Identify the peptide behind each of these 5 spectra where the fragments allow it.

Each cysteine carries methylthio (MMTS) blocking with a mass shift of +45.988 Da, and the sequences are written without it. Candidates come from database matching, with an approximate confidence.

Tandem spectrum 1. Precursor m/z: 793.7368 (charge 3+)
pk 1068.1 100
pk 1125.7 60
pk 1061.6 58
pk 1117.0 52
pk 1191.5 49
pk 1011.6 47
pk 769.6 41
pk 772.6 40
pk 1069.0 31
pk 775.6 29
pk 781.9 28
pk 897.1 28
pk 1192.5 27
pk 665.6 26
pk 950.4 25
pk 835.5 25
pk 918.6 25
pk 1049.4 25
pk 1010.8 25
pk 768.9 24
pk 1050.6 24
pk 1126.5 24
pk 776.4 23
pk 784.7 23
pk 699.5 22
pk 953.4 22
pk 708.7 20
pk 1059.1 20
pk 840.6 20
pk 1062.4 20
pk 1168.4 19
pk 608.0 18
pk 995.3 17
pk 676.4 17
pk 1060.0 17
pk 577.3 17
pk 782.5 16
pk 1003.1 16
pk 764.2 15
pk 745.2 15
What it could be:
1. KQTVELGTKNDDVDYEWIPK via the M+1 peak, firm, 99%
Chemical formula: C106H164N26O36 | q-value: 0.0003 | Protein match: Translocon-associated protein subunit alpha (BEMITA_LOCUS3858, A0A9P0A742) | Protein's organism: Bemisia tabaci | Residues whose order the peaks leave open: T3-E5, G7-D11, Y15-E16, W17-I18
Labelled peaks:
mz,ion
835.5,y6
950.4,y7 +D
1049.4,y8 +V
840.6,y14 2+
897.1,y15 2+ +L
1061.6,y18 2+ +TVE
1125.7,y19 2+ +Q
699.5,b6
608.0,b11 2+
665.6,b12 2+ +D
772.6,b14 2+ +VD
918.6,b16 2+ +YE
1068.1,b18 2+ +WI
1117.0,b19 2+ +P
1059.1,b18-H2O 2+

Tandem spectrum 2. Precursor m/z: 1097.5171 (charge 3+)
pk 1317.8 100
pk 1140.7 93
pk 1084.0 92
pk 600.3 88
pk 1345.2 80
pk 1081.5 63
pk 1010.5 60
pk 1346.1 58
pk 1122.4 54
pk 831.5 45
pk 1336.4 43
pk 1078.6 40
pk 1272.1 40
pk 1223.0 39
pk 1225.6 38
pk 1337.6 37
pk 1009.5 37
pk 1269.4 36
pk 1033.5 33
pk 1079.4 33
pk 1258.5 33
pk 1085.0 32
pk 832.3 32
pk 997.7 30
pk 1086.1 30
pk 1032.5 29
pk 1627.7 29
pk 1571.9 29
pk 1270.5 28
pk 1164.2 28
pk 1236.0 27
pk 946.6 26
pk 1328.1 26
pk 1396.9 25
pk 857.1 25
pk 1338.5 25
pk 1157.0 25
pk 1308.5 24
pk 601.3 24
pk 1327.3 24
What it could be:
1. APNITSAPTGVLFENDPDLGDDSSFQPEQVK via the M+2 peak, fair, 80%
Labelled peaks:
mz,ion
600.3,y5
1336.4,y12
831.5,y15 2+ +PDL
1010.5,y18 2+ +END
1084.0,y19 2+ +F
1140.7,y20 2+ +L
1317.8,y24 2+
1396.9,y26 2+ +SA
1009.5,b11
1122.4,b12 +L
1627.7,b16
1345.2,b26 2+
1571.9,b30 2+
1032.5,y9-NH3
1308.5,y24-H2O 2+
1272.1,b25-H2O 2+
1164.2,b23 2+ or y10
1269.4,b13 or y23 2+
601.3,y5 isotope
1337.6,y12 isotope

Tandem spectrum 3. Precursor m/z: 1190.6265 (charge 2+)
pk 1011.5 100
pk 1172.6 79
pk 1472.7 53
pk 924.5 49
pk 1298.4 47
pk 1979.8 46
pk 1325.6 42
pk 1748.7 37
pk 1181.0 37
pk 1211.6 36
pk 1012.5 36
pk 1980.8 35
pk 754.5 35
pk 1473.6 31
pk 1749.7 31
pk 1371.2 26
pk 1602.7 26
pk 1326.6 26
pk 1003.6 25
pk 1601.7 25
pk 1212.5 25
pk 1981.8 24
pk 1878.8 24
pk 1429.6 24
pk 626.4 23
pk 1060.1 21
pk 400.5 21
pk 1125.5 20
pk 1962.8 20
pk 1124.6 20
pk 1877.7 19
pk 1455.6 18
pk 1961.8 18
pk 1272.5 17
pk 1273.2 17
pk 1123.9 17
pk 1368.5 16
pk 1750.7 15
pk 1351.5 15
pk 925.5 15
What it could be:
1. EMLKEFEFNSISGLQLIQPR via the M+1 peak, firm, 99%
Chemical formula: C107H171N27O32S | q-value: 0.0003 | Protein match: Small ribosomal subunit protein eS17 (BEMITA_LOCUS12639, A0A9P0F8M0) | Protein's organism: Bemisia tabaci | Residues whose order the peaks leave open: G13-L14, Q18-R20
Labelled peaks:
mz,ion
626.4,y5
754.5,y6 +Q
924.5,y8 +GL
1011.5,y9 +S
1124.6,y10 +I
1211.6,y11 +S
1325.6,y12 +N
1472.7,y13 +F
1601.7,y14 +E
1748.7,y15 +F
1877.7,y16 +E
1003.6,y17 2+ +K
1060.1,y18 2+ +L
1125.5,y19 2+ +M
1368.5,b11
1455.6,b12 +S
1979.8,b17
1351.5,b11-NH3
1961.8,b17-H2O
1181.0,parent-H2O 2+
925.5,y8 isotope
1012.5,y9 isotope
1212.5,y11 isotope
1326.6,y12 isotope
1473.6,y13 isotope
1602.7,y14 isotope
1749.7,y15 isotope
1878.8,y16 isotope
1962.8,b17-H2O isotope
1980.8,b17 isotope

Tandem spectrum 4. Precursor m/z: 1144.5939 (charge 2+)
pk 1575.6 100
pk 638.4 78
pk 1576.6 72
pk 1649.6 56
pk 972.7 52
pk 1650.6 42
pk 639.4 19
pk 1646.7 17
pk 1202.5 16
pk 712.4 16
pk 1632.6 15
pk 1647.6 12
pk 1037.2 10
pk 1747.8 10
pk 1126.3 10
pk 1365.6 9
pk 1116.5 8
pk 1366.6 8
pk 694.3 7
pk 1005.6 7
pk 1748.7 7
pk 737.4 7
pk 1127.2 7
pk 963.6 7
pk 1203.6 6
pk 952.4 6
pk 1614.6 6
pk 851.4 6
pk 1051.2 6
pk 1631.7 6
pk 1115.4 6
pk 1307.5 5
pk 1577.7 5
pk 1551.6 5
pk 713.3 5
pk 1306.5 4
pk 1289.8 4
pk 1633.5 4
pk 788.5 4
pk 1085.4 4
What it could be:
1. DVEPVTAPIYSYTNVPGPLVR via the M+1 peak, good, 85%
Chemical formula: C105H163N25O32 | Protein match: Cuticular protein (BEMITA_LOCUS913, A0A9P0A009) | Protein's organism: Bemisia tabaci | Residues whose order the peaks leave open: D1-V2, P4-V5, P8-I9, P16-R21
Labelled peaks:
mz,ion
638.4,y6
737.4,y7 +V
851.4,y8 +N
952.4,y9 +T
1115.4,y10 +Y
1202.5,y11 +S
1365.6,y12 +Y
1575.6,y14 +PI
788.5,y14 2+
1646.7,y15 +A
1747.8,y16 +T
972.7,y18 2+ +PV
1037.2,y19 2+ +E
712.4,b7
1085.4,b10 +PIY
1649.6,b15
963.6,y18-H2O 2+
694.3,b7-H2O
1631.7,b15-H2O
1632.6,b15-NH3
1307.5,a12
639.4,y6 isotope
713.3,b7 isotope
1203.6,y11 isotope
1366.6,y12 isotope
1576.6,y14 isotope
1633.5,b15-NH3 isotope
1647.6,y15 isotope
1650.6,b15 isotope
1748.7,y16 isotope

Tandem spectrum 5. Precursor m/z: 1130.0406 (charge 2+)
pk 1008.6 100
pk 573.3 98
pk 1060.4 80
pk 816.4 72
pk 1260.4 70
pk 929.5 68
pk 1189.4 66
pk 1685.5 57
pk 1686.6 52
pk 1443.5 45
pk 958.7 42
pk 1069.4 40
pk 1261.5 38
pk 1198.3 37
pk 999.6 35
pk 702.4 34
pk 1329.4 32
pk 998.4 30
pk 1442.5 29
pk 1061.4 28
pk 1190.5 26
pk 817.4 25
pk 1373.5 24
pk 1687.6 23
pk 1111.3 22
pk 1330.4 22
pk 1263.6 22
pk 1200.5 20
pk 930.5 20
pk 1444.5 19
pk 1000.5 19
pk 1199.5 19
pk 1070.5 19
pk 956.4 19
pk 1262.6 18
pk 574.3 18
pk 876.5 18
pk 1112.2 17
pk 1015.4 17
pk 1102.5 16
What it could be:
1. LEPTWEELAEMLNEPVDSR via the M+1 peak, firm, 99%
Chemical formula: C98H152N24O35S | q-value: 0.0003 | Protein match: Thioredoxin domain-containing protein (BEMITA_LOCUS11181, A0A9P0AIV2) | Protein's organism: Bemisia tabaci | Residues whose order the peaks leave open: L1-E2, P3-E7, P15-R19
Labelled peaks:
mz,ion
573.3,y5
702.4,y6 +E
929.5,y8 +LN
1060.4,y9 +M
1189.4,y10 +E
1260.4,y11 +A
1373.5,y12 +L
1008.6,y17 2+
998.4,b8
1069.4,b9 +A
1198.3,b10 +E
1329.4,b11 +M
1442.5,b12 +L
1685.5,b14 +NE
816.4,y7 or y14 2+
574.3,y5 isotope
930.5,y8 isotope
1061.4,y9 isotope
1070.5,b9 isotope
1190.5,y10 isotope
1199.5,b10 isotope
1261.5,y11 isotope
1330.4,b11 isotope
1686.6,b14 isotope

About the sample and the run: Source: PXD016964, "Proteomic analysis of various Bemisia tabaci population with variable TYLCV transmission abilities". The analysed material came from Bemisia tabaci. The sample: material: whole adult insects; medium: cotton seedlings. Cleavage enzyme: trypsin. MS used: LTQ Orbitrap Velos. Low-resolution MS/MS; allow 0.5 m/z on fragment masses.